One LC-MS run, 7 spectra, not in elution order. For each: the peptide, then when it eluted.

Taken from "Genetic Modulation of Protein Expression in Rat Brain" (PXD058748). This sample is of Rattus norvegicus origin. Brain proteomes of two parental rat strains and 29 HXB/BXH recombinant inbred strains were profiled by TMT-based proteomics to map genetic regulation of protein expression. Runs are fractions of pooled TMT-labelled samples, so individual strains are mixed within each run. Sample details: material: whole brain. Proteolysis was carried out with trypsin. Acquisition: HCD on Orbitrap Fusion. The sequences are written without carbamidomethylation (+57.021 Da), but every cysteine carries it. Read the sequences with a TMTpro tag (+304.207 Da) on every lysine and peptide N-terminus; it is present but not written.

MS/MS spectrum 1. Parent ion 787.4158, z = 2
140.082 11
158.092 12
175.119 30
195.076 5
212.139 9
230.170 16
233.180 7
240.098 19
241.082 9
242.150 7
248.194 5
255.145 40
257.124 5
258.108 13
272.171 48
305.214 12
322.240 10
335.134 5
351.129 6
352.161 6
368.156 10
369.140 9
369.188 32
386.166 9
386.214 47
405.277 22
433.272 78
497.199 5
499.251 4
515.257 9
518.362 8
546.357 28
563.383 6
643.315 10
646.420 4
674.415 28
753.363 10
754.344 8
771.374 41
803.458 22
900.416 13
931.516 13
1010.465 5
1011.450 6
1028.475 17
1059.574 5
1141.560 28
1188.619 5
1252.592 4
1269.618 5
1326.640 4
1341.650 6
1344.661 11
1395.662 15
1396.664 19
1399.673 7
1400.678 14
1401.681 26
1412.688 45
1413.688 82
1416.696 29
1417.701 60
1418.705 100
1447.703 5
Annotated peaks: y1 +R 175.119; y2 +P 272.171; y3 +N 386.214; y4 +E 515.257; y5 +Q 643.315; y6 +Q 771.374; y7 +E 900.416; y8 +Q 1028.475; y9 +L 1141.560; b1 +Q 433.272; b2 +L 546.357; b3 +Q 674.415; b4 +E 803.458; b5 +Q 931.516; b6 +Q 1059.574; b7 +E 1188.619; y1-NH3 158.092; y2-NH3 255.145; y3-NH3 369.188; y6-H2O 753.363; y6-NH3 754.344; y8-H2O 1010.465; y8-NH3 1011.450; a1 405.277; a2 518.362; a3 646.420; int. QE-H2O 240.098; int. LQ 242.150; int. QQ 257.124; int. QE 258.108; int. QEQ-H2O 368.156; int. QEQ 386.166; int. LQEQ 499.251; cleaved tag 305.214
Interpretation: QLQEQQENPR
Certainty: 99%
RT (min): 10.7

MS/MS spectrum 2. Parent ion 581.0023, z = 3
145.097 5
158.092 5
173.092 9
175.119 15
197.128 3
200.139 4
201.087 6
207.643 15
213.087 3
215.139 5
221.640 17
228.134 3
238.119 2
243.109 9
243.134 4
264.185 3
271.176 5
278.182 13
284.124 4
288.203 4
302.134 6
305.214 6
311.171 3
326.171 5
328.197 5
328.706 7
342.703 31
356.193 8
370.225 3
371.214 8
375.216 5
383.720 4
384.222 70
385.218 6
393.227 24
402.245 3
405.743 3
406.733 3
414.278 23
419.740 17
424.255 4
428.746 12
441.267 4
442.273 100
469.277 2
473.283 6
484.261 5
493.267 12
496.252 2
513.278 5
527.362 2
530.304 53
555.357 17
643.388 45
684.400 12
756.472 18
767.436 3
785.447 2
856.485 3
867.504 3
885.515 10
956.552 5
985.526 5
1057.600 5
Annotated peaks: y1 +R 175.119; y2 +I 288.203; y3 +N 402.245; y4 +A 473.283; y5 +G 530.304; y6 +L 643.388; y7 +I 756.472; y8 +E 885.515; y9 +A 956.552; y10 +T 1057.600; b1 +H 442.273; b1++ 221.640; b2 +L 555.357; b2++ 278.182; b3 +E 684.400; b3++ 342.703; b4 +T 785.447; b4++ 393.227; b5 +A 856.485; b5++ 428.746; b6 +E 985.526; b6++ 493.267; y1-NH3 158.092; y2-NH3 271.176; y3-NH3 385.218; y5-NH3 513.278; y7-NH3++ 370.225; y8-H2O 867.504; b4-H2O 767.436; b4-H2O++ 384.222; b5-H2O++ 419.740; b6-H2O++ 484.261; a1 414.278; a2 527.362; int. TA-CO 145.097; int. TA 173.092; int. NI-CO 200.139; int. AE 201.087; int. LE-CO 215.139; int. NI 228.134; int. GAN 243.109; int. LE 243.134; int. ETA-H2O 284.124; int. ETA 302.134; int. LGAN 356.193; cleaved tag 305.214
Interpretation: HLETAEILGANIR
Certainty: 99%
RT (min): 48.6

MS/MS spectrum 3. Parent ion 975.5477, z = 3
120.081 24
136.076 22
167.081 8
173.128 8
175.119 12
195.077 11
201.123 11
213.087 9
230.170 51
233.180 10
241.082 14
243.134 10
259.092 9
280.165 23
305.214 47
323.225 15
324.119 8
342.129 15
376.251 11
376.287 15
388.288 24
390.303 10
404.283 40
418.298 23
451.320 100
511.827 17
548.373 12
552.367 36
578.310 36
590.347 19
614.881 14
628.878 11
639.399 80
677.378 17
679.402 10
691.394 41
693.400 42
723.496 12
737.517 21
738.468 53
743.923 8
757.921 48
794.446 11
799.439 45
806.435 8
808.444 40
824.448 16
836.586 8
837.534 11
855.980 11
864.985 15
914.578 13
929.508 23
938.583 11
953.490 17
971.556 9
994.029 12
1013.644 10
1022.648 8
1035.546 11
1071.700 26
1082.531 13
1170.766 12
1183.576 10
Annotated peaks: y1 +K 451.320; y4 +STK 1071.700; y5 +V 1170.766; b1 +V 404.283; b3 +GE 590.347; b4 +S 677.378; b5 +F 824.448; b6 +E 953.490; b7 +E 1082.531; b8 +T 1183.576; b5-H2O 806.435; a1 376.287; imm F 120.081; cleaved tag 305.214
Interpretation: VGESFEETLEETVVSTKK
Certainty: 98%
RT (min): 80.1

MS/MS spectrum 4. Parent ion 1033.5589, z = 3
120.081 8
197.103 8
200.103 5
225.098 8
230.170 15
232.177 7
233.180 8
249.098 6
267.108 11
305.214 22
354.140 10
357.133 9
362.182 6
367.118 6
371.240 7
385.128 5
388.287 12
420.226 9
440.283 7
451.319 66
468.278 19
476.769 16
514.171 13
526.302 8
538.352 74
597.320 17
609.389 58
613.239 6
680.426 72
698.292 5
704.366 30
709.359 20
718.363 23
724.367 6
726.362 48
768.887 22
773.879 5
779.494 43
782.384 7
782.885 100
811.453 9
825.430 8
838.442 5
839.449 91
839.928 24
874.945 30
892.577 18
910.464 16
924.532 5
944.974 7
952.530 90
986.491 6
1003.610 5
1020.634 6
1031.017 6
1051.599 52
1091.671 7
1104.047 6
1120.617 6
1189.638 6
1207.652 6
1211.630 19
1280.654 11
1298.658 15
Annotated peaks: y1 +K 451.319; y2 +S 538.352; y3 +A 609.389; y4 +A 680.426; y5 +V 779.494; y6 +L 892.577; y7 +Q 1020.634; y8 +A 1091.671; b1 +Y 468.278; b2 +E 597.320; b3 +E 726.362; b4 +L 839.449; b5 +I 952.530; b6 +V 1051.599; b7 +C 1211.630; b8 +S 1298.658; b9++ +H 718.363; b10++ +E 782.885; b12++ +IA 874.945; b13++ +A 910.464; b17++ 1104.047; y7-NH3 1003.610; b8-H2O 1280.654; b9-H2O++ 709.359; b10-H2O++ 773.879; b14-H2O++ 944.974; b16-H2O++ 1031.017; a1 440.283; a4 811.453; a5 924.532; int. SH-CO 197.103; int. AQ 200.103; int. SH 225.098; int. HE-H2O 249.098; int. HE 267.108; int. SHE 354.140; int. CSH-H2O 367.118; int. CSH 385.128; int. CSHE 514.171; cleaved tag 305.214
Interpretation: YEELIVCSHEIAASTAQLVAASK
Certainty: 99%
RT (min): 85.0

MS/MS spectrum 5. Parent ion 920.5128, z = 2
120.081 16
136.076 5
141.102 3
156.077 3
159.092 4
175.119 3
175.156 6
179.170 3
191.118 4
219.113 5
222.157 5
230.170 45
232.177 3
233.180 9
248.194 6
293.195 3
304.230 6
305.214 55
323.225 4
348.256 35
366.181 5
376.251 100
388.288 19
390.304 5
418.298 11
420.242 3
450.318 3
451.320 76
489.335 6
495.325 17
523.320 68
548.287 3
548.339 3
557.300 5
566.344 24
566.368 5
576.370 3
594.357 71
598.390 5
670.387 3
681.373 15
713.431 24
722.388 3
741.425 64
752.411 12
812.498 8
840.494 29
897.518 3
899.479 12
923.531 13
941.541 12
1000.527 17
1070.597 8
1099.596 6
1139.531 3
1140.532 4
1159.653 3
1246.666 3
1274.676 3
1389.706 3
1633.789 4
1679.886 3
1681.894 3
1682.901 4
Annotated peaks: y1 +K 451.320; y2 +D 566.344; y3 +D 681.373; y4 +A 752.411; y5 +F 899.479; y6 +T 1000.527; y7 +V 1099.596; y8 +F 1246.666; b1 +A 376.251; b2 +F 523.320; b3 +A 594.357; b4 +F 741.425; b5 +V 840.494; b6 +T 941.541; b8 +FA 1159.653; b9 +D 1274.676; b10 +D 1389.706; y2-H2O 548.339; b6-H2O 923.531; b7-H2O 1070.597; a1 348.256; a2 495.325; a3 566.368; a4 713.431; a5 812.498; int. FA-CO 191.118; int. FA 219.113; int. FAF 366.181; imm F 120.081; cleaved tag 305.214
Interpretation: AFAFVTFADDK
Certainty: 99%
RT (min): 81.1

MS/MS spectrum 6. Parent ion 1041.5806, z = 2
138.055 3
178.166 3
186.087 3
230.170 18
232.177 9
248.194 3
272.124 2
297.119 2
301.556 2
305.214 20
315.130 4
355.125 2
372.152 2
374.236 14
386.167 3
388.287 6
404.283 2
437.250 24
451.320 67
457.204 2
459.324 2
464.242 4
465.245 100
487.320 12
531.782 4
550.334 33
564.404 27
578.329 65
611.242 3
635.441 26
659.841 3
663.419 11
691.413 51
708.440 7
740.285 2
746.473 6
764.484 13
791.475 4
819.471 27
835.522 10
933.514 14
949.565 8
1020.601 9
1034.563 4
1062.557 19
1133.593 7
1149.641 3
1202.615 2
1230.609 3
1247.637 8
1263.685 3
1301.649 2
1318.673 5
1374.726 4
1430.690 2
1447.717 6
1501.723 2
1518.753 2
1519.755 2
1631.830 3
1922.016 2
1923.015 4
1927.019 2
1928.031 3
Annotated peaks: y1 +K 451.320; y2 +L 564.404; y3 +A 635.441; y4 +E 764.484; y5 +A 835.522; y6 +N 949.565; y7 +A 1020.601; y8 +E 1149.641; y9 +N 1263.685; b1 +C 465.245; b2 +I 578.329; b3 +I 691.413; b4 +Q 819.471; b5 +N 933.514; b6 +E 1062.557; b7 +A 1133.593; b8 +N 1247.637; b9 +A 1318.673; b10 +E 1447.717; b11 +A 1518.753; b12 +L 1631.830; y4-H2O 746.473; y10-NH3 1374.726; b8-NH3 1230.609; b9-NH3 1301.649; b10-NH3 1430.690; b11-NH3 1501.723; a1 437.250; a2 550.334; a3 663.419; a4 791.475; a6 1034.563; int. AN 186.087; int. AEA 272.124; int. NEA-H2O 297.119; int. NEA 315.130; int. QNE 372.152; int. EANA 386.167; cleaved tag 305.214; b11 13C 1519.755
Interpretation: CIIQNEANAEALK
Certainty: 99%
RT (min): 49.9

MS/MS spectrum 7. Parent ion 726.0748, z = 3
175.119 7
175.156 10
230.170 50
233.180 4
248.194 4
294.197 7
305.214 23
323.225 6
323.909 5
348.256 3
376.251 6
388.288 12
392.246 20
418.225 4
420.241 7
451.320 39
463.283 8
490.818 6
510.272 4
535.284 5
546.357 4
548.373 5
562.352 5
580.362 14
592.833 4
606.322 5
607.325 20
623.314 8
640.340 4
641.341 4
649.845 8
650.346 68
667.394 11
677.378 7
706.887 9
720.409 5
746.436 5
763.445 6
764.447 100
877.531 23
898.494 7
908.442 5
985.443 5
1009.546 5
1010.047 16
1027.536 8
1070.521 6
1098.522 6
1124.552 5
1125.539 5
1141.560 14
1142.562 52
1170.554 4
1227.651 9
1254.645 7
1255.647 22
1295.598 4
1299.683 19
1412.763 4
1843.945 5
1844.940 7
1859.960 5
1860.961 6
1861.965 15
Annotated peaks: y1 +K 451.320; y2 +E 580.362; y3 +S 667.394; y4 +P 764.447; y5 +I 877.531; b1 +S 392.246; b2 +A 463.283; b3 +C 623.314; b5++ +KE 592.833; b6 +D 1299.683; b6++ 650.346; b7 +I 1412.763; b7++ 706.887; y2-H2O 562.352; y4-H2O 746.436; b6-H2O++ 641.341; int. KED 677.378; cleaved tag 305.214
Interpretation: SACKEDIPSEK
Certainty: 99%
RT (min): 27.8